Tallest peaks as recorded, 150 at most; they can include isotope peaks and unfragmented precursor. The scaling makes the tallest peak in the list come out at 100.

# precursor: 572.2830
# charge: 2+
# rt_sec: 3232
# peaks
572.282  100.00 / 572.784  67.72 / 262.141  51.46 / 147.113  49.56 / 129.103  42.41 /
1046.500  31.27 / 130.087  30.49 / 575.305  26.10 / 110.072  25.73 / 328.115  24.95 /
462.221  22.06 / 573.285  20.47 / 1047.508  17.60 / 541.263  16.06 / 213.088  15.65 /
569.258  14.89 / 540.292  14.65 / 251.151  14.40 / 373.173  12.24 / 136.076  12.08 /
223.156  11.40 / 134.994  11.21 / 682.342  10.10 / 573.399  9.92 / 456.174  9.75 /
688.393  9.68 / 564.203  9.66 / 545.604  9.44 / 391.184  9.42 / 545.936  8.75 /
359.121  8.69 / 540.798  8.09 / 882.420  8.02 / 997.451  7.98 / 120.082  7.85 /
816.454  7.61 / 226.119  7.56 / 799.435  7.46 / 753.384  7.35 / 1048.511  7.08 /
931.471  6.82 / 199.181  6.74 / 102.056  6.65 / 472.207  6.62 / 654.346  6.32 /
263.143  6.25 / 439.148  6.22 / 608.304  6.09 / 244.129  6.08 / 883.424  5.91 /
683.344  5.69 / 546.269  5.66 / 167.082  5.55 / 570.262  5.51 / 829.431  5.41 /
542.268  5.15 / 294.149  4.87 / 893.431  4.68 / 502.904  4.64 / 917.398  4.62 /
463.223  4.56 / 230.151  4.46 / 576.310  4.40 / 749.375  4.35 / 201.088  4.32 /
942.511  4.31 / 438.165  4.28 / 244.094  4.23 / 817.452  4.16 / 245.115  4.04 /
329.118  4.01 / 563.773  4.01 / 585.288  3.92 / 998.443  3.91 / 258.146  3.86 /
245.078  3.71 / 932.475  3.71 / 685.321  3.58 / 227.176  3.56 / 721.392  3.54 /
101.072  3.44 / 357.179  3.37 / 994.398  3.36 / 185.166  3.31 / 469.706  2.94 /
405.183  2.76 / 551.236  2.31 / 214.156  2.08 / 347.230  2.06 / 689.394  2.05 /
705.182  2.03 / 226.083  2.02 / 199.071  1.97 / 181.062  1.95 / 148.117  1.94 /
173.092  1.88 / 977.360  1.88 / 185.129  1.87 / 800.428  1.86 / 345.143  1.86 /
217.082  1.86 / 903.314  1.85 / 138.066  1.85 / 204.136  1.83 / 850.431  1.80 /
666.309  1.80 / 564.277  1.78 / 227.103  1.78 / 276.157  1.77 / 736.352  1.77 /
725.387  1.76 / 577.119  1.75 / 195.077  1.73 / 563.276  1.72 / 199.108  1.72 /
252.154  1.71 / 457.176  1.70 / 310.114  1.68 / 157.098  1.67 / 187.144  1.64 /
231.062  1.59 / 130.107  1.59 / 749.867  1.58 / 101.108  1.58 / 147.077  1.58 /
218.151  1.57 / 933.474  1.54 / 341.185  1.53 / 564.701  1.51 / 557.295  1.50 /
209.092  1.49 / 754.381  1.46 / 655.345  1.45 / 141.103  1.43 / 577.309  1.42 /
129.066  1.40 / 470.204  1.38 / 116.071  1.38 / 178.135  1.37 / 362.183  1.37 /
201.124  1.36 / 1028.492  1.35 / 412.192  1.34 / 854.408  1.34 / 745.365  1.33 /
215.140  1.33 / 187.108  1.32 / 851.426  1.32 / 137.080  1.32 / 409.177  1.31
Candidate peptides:
1. PN[Deamidated]DQILAEDK, probability 99%
Formula: C48H78N12O20; Error: +5.2 ppm; Intensity explained: 71%; Backbone bonds with an ion: 9 of 9; Protein: Adenosine kinase (ADK, P55263); Protein positions: 52-61; Taxon: Homo sapiens; Measured neutral mass: 1142.551 Da
Identified fragments: 101.072 imm Q, 101.108 imm K, 102.056 imm E, 129.103 y1-H2O, 130.087 y1-NH3, 130.107 y1-H2O isotope, 147.113 y1, 148.117 y1 isotope, 173.092 int. AE-CO, 185.129 int. LA, 195.077 b2-H2O, 199.181 int. IL-CO, 201.088 int. AE, 213.088 b2, 217.082 int. ED-CO, 227.176 int. IL, 231.062 int. N[Deamidated]D, 244.094 int. DQ, 244.129 y2-H2O, 245.078 int. ED, 245.115 y2-NH3, 262.141 y2, 263.143 y2 isotope, 328.115 b3, 329.118 b3 isotope, 357.179 int. DQI, 359.121 int. N[Deamidated]DQ, 373.173 y3-H2O, 391.184 y3, 438.165 b4-H2O, 439.148 b4-NH3, 456.174 b4, 457.176 b4 isotope, 462.221 y4, 463.223 y4 isotope, 472.207 int. N[Deamidated]DQI, 541.263 a5, 542.268 a5 isotope, 557.295 y5-H2O, 563.276 p-H2O^2, 563.773 p-NH3^2, 564.277 p-NH3^2 isotope, 569.258 b5, 570.262 b5 isotope, 572.282 p^2, 572.784 p^2 isotope, 573.285 p^2 2nd isotope, 575.305 y5, 576.310 y5 isotope, 577.309 y5 2nd isotope, 654.346 a6, 655.345 a6 isotope, 682.342 b6, 683.344 b6 isotope, 688.393 y6, 689.394 y6 isotope, 725.387 a7, 736.352 b7-NH3, 753.384 b7, 754.381 b7 isotope, 816.454 y7, 817.452 y7 isotope, 882.420 b8, 883.424 b8 isotope, 931.471 y8, 932.475 y8 isotope, 933.474 y8 2nd isotope, 997.451 b9, 1028.492 y9-H2O, 1046.500 y9, 1047.508 y9 isotope, 1048.511 y9 2nd isotope

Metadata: The specimen is from Homo sapiens. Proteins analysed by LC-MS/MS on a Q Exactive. Conditions of this sample: method: Q Exactive, LC-MS/MS. Proteolytic enzyme: trypsin. Method used for fragmentation: HCD.